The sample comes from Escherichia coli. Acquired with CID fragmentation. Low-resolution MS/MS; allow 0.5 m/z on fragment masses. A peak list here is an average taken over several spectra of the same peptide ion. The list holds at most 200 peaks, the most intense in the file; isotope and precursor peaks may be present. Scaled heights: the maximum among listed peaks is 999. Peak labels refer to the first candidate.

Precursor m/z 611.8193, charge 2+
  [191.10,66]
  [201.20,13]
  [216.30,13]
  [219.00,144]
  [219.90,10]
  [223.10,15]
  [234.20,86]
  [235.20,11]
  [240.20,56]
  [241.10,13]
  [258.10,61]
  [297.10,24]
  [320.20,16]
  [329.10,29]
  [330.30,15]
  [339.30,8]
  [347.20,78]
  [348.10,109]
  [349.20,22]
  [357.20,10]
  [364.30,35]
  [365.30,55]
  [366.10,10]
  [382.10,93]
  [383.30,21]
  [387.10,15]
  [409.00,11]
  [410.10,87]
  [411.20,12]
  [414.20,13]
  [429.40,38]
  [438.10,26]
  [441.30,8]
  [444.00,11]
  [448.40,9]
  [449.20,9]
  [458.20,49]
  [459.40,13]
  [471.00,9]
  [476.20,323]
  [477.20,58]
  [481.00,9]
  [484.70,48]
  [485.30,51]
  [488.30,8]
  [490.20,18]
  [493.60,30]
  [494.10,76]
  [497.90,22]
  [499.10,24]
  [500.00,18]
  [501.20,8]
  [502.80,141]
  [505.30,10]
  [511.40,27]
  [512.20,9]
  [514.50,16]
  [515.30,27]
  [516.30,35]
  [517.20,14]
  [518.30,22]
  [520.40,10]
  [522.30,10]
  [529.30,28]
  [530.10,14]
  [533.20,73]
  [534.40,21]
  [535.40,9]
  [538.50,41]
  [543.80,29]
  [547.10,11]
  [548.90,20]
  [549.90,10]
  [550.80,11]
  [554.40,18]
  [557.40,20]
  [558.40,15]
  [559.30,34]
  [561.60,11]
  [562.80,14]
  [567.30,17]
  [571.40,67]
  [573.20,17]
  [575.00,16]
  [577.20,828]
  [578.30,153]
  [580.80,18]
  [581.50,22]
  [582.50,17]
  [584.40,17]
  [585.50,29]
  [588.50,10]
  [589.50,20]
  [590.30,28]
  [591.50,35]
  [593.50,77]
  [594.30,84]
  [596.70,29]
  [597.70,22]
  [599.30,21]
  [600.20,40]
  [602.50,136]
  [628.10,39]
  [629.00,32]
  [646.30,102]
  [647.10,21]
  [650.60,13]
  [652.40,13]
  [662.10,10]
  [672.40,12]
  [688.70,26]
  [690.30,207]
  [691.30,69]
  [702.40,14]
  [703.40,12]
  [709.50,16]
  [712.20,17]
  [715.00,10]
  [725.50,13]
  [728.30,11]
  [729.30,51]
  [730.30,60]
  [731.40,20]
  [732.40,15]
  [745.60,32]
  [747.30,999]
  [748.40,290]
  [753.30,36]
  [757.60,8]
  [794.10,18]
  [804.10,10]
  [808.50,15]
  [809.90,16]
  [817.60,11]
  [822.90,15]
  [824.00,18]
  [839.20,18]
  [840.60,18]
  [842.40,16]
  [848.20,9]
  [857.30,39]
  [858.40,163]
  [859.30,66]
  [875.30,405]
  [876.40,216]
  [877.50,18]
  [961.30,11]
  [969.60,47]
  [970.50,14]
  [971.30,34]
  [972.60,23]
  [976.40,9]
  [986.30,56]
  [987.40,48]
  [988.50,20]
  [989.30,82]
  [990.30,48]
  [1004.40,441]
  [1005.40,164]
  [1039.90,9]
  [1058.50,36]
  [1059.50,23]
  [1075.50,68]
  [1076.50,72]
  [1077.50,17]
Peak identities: 191.10 [a2], 219.00 [b2], 234.20 [y2], 347.20 [y3], 348.10 [b3], 476.20 [y4], 477.20 [y4 isotope], 502.80 [y9^2], 533.20 [b5], 559.30 [y5-18], 577.20 [y5], 578.30 [y5 isotope], 602.50 [parent-18^2], 646.30 [b6], 690.30 [y6], 691.30 [y6 isotope], 747.30 [y7 or b7], 858.40 [y8-17 or b8-18], 875.30 [y8], 989.30 [b9], 990.30 [b9 isotope], 1004.40 [y9], 1005.40 [y9 isotope], 1075.50 [y10], 1076.50 [b10], 1077.50 [b10 isotope]
Candidate: FAEQGITELSK
Confidence: confident, 99%
Formula: C54H87N13O19 | Calculated mass: 1221.6241 Da | Share of listed intensity explained: 57% | Backbone bonds with an ion: 9 of 10 | From protein: Cell division protein FtsZ (ftsZ, P0A9A6) | Protein positions: 145-155 | Protein's organism: Escherichia coli | Residues whose order the peaks leave open: Q4-G5